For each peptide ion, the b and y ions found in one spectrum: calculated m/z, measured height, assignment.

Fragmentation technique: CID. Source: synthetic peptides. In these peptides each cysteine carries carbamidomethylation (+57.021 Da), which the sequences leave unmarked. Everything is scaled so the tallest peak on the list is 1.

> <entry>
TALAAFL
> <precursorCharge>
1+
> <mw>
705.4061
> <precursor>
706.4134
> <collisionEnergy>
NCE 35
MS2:
575.319 = 1.00 = b6
428.250 = 0.35 = b5
534.329 = 0.09 = y5
357.213 = 0.06 = b4
421.245 = 0.04 = y4
279.170 = 0.02 = y2
286.176 = 0.02 = b3
350.207 = 0.02 = y3
//

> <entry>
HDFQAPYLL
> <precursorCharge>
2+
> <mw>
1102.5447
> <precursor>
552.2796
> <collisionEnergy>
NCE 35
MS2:
486.732 = 1.00 = b8^2+
599.257 = 0.27 = b5
505.302 = 0.24 = y4
859.373 = 0.19 = b7
430.190 = 0.14 = b7^2+
972.457 = 0.09 = b8
528.220 = 0.05 = b4
576.339 = 0.04 = y5
245.186 = 0.03 = y2
348.659 = 0.02 = b6^2+
//

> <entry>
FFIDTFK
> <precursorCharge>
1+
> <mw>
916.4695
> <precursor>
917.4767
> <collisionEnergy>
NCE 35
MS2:
510.256 = 1.00 = y4
395.229 = 0.89 = y3
623.340 = 0.89 = y5
624.303 = 0.67 = b5
771.371 = 0.46 = b6
523.255 = 0.43 = b4
295.144 = 0.38 = b2
770.408 = 0.23 = y6
294.181 = 0.16 = y2
408.228 = 0.14 = b3
//

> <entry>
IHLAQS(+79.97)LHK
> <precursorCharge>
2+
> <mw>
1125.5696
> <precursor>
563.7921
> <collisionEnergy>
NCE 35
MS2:
251.150 = 1.00 = b2
876.434 = 0.91 = y7
364.234 = 0.65 = b3
507.250 = 0.46 = y8^2+
763.350 = 0.41 = y6
435.271 = 0.20 = b4
365.668 = 0.15 = b6^2+
490.739 = 0.14 = b8^2+
397.256 = 0.09 = y3
980.471 = 0.09 = b8
692.313 = 0.06 = y5
284.172 = 0.05 = y2
346.660 = 0.04 = y5^2+
438.721 = 0.04 = y7^2+
282.631 = 0.03 = y4^2+
382.179 = 0.03 = y6^2+
730.328 = 0.03 = b6
843.412 = 0.02 = b7
218.139 = 0.01 = b4^2+
//

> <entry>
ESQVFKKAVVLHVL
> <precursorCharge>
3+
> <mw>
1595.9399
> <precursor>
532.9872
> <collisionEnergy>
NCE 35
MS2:
683.896 = 1.00 = b12^2+
733.430 = 0.67 = b13^2+
577.376 = 0.35 = y10^2+
580.382 = 0.32 = y5
734.456 = 0.32 = y13^2+
626.911 = 0.28 = y11^2+
690.940 = 0.28 = y12^2+
231.170 = 0.23 = y2
679.450 = 0.23 = y6
481.313 = 0.20 = y4
503.842 = 0.18 = y9^2+
509.290 = 0.15 = b9^2+
750.487 = 0.15 = y7
459.756 = 0.12 = b8^2+
439.795 = 0.07 = y8^2+
444.209 = 0.07 = b4
345.140 = 0.05 = b3
368.229 = 0.05 = y3
375.747 = 0.05 = y7^2+
591.277 = 0.05 = b5
615.366 = 0.05 = b11^2+
847.467 = 0.05 = b7
558.824 = 0.02 = b10^2+
878.582 = 0.02 = y8
//